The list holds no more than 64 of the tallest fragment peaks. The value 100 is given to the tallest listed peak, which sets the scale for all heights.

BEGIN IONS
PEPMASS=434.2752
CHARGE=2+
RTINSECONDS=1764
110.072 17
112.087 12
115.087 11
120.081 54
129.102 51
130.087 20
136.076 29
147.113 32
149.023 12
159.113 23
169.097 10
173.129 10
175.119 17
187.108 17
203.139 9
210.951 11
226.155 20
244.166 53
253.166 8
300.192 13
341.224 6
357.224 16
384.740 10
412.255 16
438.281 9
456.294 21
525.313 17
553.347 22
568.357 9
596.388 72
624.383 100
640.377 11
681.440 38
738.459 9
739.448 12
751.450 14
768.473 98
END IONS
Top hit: VSIRPAPK
Confidence in the match: 99%
Other candidates: n/a
Modifications: none | Molecular formula: C39H70N12O10 | Mass error: +2.4 ppm | Share of listed intensity explained: 75% | Backbone bonds with an ion: 7 of 7 | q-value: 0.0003 | Protein: Complement C3 (C3, A0A9L0RG95) | Protein positions: 1438-1445 | Species: Equus caballus | Measured neutral mass: 866.536 Da | Order not shown by the fragments: none
Explained peaks:
112.087	imm. R-NH3
129.102	y1-H2O
130.087	y1-NH3
147.113	y1
159.113	a2
169.097	b2-H2O
187.108	b2
226.155	y2-H2O
244.166	y2
300.192	b3
341.224	y6²⁺
357.224	int SIR
384.740	y7²⁺
412.255	y4
438.281	b4-H2O
456.294	b4
553.347	b5
568.357	y5
596.388	a6
624.383	b6
681.440	y6
751.450	y7-NH3
768.473	y7

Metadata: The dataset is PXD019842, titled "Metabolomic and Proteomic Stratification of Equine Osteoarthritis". Sample species: Equus caballus. Conditions of this sample: material: synovial fluid; extract: ProteoMiner depleted. Proteolytic enzyme: trypsin. Measurements were performed with Q Exactive as the instrument.